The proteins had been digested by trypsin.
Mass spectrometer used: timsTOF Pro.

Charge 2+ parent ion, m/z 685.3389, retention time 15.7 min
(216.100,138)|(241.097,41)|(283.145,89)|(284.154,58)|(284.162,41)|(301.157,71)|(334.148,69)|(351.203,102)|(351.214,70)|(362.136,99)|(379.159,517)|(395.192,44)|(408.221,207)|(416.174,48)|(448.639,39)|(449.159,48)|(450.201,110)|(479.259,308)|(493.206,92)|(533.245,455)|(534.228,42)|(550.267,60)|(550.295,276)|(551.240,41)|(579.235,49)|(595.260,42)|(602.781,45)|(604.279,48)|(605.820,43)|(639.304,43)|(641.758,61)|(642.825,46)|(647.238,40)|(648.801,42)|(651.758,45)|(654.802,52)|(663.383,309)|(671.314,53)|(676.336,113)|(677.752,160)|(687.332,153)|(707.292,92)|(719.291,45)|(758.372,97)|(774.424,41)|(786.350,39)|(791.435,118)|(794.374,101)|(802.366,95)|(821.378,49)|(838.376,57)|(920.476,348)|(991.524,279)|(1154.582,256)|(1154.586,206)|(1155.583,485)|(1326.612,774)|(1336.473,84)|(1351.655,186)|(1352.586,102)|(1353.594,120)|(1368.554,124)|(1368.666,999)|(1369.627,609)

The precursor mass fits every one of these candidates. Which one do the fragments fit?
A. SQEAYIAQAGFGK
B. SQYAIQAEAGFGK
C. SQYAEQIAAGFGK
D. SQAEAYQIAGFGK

Best fit: C

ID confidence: very strong
Assignments: y3 351.203, y4 408.221, y5 479.259, y6 550.295, y7 663.383, y8 791.435, y9 920.476, y10 991.524, y11 1154.586, b2 216.100, b3 379.159, b4 450.201, b5 579.235, b6 707.292, y8-NH3 774.424, b3-NH3 362.136, b7-H2O 802.366, a5 551.240, p-H2O^2 676.336